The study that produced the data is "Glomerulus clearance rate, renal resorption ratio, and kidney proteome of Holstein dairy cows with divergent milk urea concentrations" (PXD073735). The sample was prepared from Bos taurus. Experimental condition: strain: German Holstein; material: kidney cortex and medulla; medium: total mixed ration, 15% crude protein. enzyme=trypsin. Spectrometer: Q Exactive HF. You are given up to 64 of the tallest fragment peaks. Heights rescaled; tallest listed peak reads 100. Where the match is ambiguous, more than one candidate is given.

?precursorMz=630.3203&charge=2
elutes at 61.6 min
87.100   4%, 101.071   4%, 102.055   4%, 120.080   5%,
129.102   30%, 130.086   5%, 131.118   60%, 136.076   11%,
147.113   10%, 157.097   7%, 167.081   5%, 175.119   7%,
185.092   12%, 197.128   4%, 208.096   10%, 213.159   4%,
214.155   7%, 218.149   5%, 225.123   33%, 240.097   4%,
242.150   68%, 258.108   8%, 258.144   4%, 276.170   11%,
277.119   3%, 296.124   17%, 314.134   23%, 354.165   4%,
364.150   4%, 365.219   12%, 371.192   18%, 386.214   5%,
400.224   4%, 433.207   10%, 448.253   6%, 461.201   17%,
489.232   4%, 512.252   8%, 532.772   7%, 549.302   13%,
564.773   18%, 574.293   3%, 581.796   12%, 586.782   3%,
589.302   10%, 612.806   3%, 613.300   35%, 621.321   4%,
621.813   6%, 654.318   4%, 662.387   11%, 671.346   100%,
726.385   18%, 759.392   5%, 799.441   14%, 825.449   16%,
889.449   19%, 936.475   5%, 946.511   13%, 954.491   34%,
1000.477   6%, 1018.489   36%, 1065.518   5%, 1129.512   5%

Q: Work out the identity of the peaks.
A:
Imm-Q	101.071
Imm-E	102.055
Imm-F	120.080
y1-H2O	129.102
y1-NH3	130.086
Imm-Y	136.076
y1	147.113
a2	214.155
y2	218.149
b2-NH3	225.123
b2	242.150
b3-NH3	354.165
y3	365.219
b3	371.192
y4-CH4SO	448.253
y4	512.252
y5-CH4SO	549.302
y9-H2O 2+	564.773
y5	613.300
p-H2O 2+	621.321
y6-CH4SO	662.387
y6	726.385
y7-CH4SO	825.449
y7	889.449
y8-CH4SO	954.491
y8-H2O	1000.477
y8	1018.489
y9-NH3	1129.512

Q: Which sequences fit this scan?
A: LQEYITM[Oxidation]FAK
Chance of being right: 0.99